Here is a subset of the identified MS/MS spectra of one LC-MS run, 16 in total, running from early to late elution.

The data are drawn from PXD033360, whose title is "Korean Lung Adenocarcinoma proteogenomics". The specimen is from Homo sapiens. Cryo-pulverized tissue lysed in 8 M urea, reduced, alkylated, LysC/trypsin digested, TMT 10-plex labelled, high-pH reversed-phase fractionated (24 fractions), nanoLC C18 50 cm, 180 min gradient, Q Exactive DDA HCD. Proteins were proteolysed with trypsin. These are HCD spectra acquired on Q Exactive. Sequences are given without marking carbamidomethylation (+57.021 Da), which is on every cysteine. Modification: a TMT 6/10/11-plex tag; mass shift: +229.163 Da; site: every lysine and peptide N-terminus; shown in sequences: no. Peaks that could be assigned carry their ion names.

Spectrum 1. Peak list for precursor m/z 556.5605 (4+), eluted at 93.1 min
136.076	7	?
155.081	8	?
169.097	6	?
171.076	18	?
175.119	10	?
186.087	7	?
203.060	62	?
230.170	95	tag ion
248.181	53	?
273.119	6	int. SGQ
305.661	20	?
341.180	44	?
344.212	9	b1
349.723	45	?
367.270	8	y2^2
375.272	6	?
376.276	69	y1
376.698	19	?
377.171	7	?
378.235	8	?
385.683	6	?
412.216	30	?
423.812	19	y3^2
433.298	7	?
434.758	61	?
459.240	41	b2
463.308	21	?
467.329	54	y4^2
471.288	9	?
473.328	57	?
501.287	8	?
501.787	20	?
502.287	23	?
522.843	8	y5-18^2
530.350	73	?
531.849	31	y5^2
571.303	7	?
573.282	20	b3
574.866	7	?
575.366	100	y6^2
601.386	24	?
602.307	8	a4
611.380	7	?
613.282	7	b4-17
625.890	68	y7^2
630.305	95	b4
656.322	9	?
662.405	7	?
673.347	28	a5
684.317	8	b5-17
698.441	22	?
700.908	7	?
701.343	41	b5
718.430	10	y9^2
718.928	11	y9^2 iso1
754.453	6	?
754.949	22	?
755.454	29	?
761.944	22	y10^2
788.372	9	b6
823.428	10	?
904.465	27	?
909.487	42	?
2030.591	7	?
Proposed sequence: NDNGASGQTSESIKK
Conf.: secure
Elemental formula: C84[13C]12H162N23[15N]3O33 | Protein: SAFB-like transcription modulator (SLTM, Q9NWH9) | Organism: Homo sapiens | Measured neutral mass: 2222.213 Da

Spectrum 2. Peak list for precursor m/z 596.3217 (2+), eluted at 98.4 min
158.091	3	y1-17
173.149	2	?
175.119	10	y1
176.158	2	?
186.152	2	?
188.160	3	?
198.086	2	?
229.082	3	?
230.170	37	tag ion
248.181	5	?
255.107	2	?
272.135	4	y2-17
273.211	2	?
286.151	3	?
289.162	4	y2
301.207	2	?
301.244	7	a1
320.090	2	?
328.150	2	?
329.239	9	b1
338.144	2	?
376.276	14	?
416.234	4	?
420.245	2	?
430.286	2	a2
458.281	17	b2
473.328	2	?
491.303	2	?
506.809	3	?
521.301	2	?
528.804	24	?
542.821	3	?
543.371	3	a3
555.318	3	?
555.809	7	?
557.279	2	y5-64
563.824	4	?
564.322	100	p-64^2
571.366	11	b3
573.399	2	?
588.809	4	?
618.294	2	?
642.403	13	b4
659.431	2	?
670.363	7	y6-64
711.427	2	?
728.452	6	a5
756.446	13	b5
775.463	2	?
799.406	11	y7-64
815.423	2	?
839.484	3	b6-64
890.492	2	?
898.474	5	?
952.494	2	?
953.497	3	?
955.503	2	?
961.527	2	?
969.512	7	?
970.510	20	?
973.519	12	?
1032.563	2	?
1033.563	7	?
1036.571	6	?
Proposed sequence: VELANM(ox)NR
Conf.: secure
Elemental formula: C46[13C]4H87N14[15N]O16S | Protein: Ubiquitin-like modifier-activating enzyme 5 (UBA5, Q9GZZ9) | Organism: Homo sapiens | Measured neutral mass: 1190.629 Da

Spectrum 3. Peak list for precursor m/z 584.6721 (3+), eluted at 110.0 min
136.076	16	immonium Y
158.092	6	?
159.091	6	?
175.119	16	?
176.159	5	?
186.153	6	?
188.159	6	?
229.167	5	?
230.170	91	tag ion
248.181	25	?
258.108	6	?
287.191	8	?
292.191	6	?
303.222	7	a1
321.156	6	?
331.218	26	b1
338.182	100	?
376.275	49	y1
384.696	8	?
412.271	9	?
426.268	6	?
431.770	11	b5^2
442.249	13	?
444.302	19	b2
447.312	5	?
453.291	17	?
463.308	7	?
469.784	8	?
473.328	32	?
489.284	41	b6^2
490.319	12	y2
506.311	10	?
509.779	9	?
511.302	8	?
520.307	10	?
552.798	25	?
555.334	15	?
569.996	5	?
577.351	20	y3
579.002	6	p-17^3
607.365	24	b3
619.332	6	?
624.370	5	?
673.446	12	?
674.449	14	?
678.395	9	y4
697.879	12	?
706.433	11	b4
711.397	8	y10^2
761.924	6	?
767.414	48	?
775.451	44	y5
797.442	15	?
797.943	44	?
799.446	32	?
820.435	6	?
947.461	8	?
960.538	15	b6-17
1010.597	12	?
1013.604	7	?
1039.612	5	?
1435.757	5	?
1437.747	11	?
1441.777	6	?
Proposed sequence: TIYVRDPTSNK
Conf.: secure
Elemental formula: C72[13C]8H132N18[15N]2O23 | Protein: Tyrosine-protein kinase Lyn (LYN, P07948) | Organism: Homo sapiens | Measured neutral mass: 1750.994 Da

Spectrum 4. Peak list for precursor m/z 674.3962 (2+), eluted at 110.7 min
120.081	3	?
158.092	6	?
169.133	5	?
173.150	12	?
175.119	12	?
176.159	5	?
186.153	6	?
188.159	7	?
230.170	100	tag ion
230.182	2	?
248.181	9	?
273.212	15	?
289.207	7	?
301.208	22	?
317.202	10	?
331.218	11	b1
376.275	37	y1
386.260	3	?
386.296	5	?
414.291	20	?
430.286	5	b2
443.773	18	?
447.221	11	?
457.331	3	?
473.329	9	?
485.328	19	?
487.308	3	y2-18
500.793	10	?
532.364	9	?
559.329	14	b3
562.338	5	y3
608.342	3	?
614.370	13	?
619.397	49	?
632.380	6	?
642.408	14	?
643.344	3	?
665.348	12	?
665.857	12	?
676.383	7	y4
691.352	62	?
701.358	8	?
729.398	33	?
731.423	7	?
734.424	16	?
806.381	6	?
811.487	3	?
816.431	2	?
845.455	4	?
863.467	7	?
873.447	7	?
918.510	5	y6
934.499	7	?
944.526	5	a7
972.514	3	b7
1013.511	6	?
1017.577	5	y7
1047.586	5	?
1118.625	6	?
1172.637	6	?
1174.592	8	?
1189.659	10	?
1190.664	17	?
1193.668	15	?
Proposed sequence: TVEINGEK
Conf.: probable
Elemental formula: C53[13C]8H104N12[15N]2O19 | Measured neutral mass: 1346.778 Da

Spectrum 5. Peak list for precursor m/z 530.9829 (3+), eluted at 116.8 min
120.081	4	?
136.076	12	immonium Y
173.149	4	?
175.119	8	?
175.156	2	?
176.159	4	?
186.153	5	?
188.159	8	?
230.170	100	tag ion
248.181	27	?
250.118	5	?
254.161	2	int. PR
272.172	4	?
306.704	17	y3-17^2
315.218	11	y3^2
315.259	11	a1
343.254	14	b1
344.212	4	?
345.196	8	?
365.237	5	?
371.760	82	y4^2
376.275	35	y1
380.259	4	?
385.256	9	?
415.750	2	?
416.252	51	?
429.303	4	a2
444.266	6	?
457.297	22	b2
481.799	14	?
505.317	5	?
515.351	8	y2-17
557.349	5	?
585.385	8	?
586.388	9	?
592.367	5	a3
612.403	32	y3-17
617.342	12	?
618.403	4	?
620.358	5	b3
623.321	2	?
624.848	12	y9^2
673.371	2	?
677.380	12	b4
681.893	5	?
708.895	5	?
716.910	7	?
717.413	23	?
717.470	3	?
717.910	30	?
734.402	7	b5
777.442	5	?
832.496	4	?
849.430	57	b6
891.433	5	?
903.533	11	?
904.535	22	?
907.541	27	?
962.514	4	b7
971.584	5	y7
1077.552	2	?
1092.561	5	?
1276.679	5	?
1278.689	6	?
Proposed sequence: INYGGDIPRK
Conf.: secure
Elemental formula: C66[13C]8H121N17[15N]2O19 | Protein: SEC14-like protein 2 (SEC14L2, O76054) | Organism: Homo sapiens | Measured neutral mass: 1589.927 Da

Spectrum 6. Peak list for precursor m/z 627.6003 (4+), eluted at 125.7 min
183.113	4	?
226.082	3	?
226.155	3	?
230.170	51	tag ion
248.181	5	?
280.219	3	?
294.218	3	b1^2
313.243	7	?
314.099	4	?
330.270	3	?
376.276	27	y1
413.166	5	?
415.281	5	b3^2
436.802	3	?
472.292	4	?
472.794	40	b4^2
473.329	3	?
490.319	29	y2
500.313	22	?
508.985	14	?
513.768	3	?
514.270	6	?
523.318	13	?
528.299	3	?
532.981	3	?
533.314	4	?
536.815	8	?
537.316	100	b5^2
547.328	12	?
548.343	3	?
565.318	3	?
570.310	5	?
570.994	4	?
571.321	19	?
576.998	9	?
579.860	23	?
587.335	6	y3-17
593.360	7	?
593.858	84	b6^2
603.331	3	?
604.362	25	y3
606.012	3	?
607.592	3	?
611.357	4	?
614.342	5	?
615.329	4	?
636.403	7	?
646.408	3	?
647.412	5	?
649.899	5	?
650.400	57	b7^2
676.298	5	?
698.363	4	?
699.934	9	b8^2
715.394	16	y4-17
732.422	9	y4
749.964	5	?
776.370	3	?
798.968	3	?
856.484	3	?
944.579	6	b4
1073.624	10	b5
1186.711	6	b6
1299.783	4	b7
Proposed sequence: KLEDEILVM(ox)DDQNNK
Conf.: probable
Elemental formula: C99[13C]12H186N23[15N]3O36S | Protein: Myosin-11 (MYH11, P35749) | Organism: Homo sapiens | Measured neutral mass: 2506.372 Da

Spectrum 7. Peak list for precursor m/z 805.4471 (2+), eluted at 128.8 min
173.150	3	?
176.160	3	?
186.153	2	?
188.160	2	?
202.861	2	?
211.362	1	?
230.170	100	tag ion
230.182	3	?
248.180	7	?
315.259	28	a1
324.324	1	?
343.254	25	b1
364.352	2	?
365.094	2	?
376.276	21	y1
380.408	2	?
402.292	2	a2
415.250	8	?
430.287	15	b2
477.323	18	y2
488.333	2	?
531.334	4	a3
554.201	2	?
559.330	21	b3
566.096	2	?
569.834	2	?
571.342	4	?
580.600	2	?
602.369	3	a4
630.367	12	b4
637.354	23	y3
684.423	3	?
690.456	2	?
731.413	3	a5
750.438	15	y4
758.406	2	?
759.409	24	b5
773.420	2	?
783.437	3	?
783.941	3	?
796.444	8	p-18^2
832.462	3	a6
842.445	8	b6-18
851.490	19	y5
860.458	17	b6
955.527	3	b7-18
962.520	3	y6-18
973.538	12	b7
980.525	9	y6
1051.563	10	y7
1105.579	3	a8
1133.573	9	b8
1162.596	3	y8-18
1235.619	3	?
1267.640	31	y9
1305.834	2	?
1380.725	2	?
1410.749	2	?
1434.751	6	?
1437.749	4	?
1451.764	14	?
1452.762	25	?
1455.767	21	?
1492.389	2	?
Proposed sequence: ISEAETLCTK
Conf.: secure
Elemental formula: C63[13C]8H122N14[15N]2O23S | Protein: Superkiller complex protein 3 (SKIC3, Q6PGP7) | Organism: Homo sapiens | Measured neutral mass: 1608.880 Da

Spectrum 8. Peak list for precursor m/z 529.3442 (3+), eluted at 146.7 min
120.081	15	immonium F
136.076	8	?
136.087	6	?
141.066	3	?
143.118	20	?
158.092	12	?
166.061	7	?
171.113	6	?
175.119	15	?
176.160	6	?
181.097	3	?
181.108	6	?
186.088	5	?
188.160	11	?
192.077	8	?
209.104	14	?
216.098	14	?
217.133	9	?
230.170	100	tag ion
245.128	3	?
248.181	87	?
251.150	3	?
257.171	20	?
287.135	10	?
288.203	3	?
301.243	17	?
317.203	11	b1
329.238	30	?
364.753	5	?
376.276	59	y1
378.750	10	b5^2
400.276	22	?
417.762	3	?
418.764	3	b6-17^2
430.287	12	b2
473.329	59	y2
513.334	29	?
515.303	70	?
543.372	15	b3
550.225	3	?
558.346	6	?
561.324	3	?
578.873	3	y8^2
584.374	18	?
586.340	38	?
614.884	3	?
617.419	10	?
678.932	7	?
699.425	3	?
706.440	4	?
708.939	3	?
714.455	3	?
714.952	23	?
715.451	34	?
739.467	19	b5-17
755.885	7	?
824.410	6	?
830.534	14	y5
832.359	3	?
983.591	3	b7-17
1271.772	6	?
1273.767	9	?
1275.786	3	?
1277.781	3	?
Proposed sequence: SLLGRPFLPK
Conf.: secure
Elemental formula: C70[13C]8H130N16[15N]2O16 | Protein: Prickle-like protein 2 (PRICKLE2, Q7Z3G6) | Organism: Homo sapiens | Measured neutral mass: 1585.011 Da

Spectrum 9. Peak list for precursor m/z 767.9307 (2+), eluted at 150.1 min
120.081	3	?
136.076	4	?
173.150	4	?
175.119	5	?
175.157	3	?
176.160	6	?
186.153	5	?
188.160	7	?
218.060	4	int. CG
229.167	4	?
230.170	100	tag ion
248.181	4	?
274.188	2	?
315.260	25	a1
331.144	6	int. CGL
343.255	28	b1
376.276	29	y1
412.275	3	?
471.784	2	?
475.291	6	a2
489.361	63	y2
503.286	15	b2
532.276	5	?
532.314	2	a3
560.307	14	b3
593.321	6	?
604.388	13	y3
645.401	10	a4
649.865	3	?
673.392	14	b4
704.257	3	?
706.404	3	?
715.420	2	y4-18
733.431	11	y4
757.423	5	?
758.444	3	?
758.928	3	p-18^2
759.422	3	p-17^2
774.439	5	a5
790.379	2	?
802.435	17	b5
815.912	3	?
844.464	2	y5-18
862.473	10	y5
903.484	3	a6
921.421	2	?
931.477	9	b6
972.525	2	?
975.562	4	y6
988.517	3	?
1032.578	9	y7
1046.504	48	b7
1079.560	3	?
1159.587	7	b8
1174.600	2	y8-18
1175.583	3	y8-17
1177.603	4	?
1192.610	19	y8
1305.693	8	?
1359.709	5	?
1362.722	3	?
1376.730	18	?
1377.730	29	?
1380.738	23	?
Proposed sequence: ICGLEEDLK
Conf.: secure
Elemental formula: C61[13C]8H117N13[15N]2O21S | Protein: Rho-associated protein kinase 2 (ROCK2, O75116) | Organism: Homo sapiens | Measured neutral mass: 1533.847 Da

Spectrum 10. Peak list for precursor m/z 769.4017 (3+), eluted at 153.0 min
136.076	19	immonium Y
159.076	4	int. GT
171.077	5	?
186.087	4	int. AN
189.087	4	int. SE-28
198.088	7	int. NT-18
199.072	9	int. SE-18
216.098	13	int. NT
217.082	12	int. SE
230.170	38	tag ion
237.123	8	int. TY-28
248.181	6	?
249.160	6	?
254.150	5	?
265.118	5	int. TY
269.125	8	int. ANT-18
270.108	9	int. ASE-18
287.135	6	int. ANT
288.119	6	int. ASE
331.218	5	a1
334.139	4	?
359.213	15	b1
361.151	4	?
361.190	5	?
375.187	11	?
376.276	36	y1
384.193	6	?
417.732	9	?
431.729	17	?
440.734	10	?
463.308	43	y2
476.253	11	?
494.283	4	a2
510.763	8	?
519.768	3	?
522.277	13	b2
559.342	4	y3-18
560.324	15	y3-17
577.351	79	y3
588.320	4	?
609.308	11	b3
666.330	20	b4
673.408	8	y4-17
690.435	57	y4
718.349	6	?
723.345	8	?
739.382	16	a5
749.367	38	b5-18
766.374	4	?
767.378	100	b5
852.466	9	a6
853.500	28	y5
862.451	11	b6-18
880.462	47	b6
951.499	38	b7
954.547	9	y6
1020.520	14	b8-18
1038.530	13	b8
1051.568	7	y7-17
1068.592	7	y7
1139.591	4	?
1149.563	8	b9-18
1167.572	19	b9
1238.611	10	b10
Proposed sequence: EYSGTIASEANTYLNSK
Conf.: secure
Elemental formula: C95[13C]8H162N22[15N]2O35 | Protein: Apolipoprotein B-100 (APOB, P04114) | Organism: Homo sapiens | Measured neutral mass: 2305.183 Da

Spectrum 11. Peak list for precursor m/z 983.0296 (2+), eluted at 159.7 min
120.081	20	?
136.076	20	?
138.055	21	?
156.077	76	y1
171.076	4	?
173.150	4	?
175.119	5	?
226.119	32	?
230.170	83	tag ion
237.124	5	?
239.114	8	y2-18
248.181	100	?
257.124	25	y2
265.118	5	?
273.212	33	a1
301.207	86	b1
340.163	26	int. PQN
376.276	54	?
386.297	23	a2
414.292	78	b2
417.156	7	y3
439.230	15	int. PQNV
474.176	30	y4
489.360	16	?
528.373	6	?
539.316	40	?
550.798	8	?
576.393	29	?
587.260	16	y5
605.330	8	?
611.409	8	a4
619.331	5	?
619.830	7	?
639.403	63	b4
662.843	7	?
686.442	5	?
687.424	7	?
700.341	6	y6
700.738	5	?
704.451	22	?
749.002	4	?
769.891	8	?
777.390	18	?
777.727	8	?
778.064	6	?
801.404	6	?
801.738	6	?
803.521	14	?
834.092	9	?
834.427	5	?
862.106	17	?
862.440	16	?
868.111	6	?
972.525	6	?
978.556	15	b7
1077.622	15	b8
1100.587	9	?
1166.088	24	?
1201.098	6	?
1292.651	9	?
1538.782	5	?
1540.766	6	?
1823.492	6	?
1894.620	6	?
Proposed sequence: ALPQPQNVTSLLGCTH
Conf.: secure
Elemental formula: C82[13C]4H142N23[15N]O26S | Protein: Hemopexin (HPX, P02790) | Organism: Homo sapiens | Measured neutral mass: 1964.045 Da

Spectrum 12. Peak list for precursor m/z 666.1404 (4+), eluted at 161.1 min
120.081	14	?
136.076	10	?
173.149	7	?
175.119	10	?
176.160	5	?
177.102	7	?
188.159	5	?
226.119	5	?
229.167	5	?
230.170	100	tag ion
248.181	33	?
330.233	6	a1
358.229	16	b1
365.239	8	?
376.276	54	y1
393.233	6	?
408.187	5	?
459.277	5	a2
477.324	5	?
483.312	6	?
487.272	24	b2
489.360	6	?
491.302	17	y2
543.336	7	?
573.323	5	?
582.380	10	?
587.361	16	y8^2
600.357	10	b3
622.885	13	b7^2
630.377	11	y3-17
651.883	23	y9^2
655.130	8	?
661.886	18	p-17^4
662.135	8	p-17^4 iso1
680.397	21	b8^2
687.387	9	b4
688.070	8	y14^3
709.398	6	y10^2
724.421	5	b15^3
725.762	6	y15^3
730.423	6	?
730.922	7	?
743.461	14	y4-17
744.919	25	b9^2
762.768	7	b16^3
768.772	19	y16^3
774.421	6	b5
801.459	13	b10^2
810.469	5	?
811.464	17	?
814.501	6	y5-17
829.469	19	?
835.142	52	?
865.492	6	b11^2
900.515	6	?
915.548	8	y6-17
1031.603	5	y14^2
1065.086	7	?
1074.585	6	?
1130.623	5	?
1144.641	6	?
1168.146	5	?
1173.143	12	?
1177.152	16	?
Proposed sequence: QEISSLKDELQTALRDK
Conf.: secure
Elemental formula: C107[13C]12H204N27[15N]3O37 | Protein: Myosin phosphatase Rho-interacting protein (MPRIP, Q6WCQ1) | Organism: Homo sapiens | Measured neutral mass: 2660.532 Da

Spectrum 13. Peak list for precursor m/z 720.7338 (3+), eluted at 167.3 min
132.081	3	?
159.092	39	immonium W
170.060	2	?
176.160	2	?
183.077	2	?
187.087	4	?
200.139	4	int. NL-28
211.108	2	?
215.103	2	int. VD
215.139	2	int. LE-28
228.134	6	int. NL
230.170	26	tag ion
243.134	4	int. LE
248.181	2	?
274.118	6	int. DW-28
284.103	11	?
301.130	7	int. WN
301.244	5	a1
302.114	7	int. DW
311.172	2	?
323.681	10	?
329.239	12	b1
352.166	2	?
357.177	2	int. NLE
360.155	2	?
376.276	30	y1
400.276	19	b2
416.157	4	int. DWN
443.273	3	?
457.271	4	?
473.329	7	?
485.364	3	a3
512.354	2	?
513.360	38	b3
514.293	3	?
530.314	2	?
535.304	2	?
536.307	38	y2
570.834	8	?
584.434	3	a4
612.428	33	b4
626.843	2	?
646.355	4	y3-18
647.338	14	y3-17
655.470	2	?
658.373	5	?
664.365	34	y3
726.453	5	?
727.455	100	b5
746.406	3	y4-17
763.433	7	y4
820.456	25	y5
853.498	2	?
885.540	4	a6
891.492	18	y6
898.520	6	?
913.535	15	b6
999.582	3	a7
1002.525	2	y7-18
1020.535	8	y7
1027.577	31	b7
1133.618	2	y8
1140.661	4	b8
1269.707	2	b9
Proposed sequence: VALVDWNLEAGVQCK
Conf.: secure
Elemental formula: C91[13C]8H160N22[15N]2O27S | Protein: 15-hydroxyprostaglandin dehydrogenase [NAD(+)] (HPGD, P15428) | Organism: Homo sapiens | Measured neutral mass: 2159.180 Da

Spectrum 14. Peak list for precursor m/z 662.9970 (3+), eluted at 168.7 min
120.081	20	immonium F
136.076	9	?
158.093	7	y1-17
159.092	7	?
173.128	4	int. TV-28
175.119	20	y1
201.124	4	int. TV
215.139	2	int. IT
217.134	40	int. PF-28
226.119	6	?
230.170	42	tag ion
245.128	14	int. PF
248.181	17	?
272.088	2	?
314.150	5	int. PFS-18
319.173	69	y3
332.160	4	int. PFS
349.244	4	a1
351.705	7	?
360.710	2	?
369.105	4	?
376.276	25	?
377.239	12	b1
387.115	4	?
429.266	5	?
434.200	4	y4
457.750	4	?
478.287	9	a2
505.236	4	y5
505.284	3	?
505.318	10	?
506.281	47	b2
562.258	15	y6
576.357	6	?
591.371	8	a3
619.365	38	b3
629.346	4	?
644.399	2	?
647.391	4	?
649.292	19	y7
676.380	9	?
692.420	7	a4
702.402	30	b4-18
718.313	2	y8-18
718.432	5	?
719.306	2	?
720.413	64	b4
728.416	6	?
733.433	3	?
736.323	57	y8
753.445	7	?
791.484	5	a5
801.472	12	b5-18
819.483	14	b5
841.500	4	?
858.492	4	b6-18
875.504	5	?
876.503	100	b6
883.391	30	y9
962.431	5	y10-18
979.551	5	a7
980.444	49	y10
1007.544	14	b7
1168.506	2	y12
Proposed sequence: FEITVGMPFSSGADGSR
Conf.: secure
Elemental formula: C84[13C]4H136N21[15N]O28S | Protein: Wolframin (WFS1, O76024) | Organism: Homo sapiens | Measured neutral mass: 1985.969 Da

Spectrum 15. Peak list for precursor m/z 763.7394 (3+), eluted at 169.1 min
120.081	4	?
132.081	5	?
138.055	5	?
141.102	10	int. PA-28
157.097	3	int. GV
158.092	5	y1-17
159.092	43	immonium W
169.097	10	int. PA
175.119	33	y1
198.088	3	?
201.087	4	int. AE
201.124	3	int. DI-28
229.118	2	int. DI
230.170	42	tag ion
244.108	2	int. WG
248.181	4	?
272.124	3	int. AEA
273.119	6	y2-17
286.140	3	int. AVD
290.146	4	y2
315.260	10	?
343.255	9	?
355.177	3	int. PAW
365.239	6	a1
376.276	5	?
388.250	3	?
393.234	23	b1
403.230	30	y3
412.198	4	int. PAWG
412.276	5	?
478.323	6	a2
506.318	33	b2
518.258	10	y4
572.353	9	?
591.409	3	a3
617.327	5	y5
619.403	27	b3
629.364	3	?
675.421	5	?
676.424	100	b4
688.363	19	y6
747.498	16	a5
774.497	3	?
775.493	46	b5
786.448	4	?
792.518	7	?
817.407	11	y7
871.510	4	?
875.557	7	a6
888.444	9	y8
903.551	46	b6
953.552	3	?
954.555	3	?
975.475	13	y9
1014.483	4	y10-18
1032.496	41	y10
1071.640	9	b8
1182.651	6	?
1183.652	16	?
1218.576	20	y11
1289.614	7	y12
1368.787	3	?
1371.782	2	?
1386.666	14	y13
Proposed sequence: YLLGVQPAWGSAEAVDIDR
Conf.: secure
Elemental formula: C101[13C]4H162N25[15N]O31 | Protein: Mitochondrial-processing peptidase subunit alpha (PMPCA, Q10713) | Organism: Homo sapiens | Measured neutral mass: 2288.196 Da

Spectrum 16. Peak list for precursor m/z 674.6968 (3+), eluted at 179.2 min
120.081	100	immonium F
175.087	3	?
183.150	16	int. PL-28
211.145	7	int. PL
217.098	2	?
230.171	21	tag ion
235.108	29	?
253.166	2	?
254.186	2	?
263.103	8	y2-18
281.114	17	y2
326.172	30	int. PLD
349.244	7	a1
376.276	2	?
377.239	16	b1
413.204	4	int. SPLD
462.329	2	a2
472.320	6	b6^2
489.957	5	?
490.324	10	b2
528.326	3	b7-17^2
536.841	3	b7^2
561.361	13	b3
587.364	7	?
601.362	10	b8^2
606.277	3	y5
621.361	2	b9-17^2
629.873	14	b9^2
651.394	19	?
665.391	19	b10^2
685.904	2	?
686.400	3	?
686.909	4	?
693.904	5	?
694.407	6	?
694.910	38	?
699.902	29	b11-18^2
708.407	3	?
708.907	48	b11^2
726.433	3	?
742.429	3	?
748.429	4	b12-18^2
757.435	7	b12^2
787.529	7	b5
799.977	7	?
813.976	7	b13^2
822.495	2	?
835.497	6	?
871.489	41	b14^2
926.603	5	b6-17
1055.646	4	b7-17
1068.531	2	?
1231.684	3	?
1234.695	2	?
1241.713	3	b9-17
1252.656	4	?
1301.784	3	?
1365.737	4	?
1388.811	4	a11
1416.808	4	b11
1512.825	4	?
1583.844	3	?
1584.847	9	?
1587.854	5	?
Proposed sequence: FLALLREEGASPLDFD
Conf.: secure
Elemental formula: C90[13C]4H145N20[15N]O28 | Protein: Vesicle-fusing ATPase (NSF, P46459) | Organism: Homo sapiens | Measured neutral mass: 2021.069 Da